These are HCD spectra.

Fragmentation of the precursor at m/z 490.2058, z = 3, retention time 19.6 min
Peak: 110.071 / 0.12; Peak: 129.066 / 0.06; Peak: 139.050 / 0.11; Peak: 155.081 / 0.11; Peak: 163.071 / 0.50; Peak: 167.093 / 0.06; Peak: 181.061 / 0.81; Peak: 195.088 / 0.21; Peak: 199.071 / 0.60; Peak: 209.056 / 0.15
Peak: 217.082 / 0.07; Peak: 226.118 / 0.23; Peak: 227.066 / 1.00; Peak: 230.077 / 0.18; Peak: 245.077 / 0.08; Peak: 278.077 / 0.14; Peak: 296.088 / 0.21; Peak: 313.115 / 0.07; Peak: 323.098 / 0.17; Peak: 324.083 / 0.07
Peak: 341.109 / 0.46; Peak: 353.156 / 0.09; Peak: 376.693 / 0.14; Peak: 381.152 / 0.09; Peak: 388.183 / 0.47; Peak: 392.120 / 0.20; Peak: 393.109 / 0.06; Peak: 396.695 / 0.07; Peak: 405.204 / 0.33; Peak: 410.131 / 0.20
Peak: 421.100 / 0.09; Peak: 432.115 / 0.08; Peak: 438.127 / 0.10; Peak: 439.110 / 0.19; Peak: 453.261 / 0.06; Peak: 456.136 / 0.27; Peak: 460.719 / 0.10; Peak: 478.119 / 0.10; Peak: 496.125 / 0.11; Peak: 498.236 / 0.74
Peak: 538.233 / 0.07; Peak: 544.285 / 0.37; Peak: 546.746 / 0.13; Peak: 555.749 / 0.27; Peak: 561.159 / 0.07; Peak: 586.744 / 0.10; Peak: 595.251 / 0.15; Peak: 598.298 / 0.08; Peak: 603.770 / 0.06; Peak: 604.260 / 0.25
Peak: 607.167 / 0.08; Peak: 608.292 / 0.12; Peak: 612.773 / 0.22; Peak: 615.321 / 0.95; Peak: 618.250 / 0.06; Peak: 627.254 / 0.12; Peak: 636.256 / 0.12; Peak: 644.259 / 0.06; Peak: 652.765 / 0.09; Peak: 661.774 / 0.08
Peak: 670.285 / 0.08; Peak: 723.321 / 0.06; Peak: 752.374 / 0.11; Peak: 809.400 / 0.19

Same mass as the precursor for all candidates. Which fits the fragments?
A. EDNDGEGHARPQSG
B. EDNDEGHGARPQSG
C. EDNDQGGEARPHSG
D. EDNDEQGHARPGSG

Option A. The b and y ion matches total 13 for A, 11 for B, 6 for C and 7 for D.

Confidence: high, 99%
Fragment matches:
m/z 227.066: b(2)-H2O
m/z 615.321: y(6)
m/z 498.236: y(10)++
m/z 163.071: y(2)
m/z 388.183: y(4)
m/z 341.109: b(3)-H2O
m/z 544.285: y(5)
m/z 405.204: y(8)++
m/z 555.749: y(11)++
m/z 456.136: b(4)-H2O
m/z 604.260: y(12)-NH3++
m/z 226.118: internal PQ
m/z 612.773: y(12)++
m/z 195.088: internal GH
m/z 809.400: y(8)
m/z 230.077: internal DN
m/z 376.693: y(7)++
m/z 546.746: y(11)-H2O++
m/z 110.071: immonium H
m/z 752.374: y(7)
m/z 460.719: y(9)-H2O++
m/z 381.152: internal GEGH
m/z 598.298: y(6)-NH3
m/z 670.285: y(13)++
m/z 661.774: y(13)-NH3++
m/z 245.077: b(2)
m/z 217.082: a(2)
m/z 396.695: y(8)-NH3++
m/z 603.770: y(12)-H2O++
m/z 167.093: internal GH-CO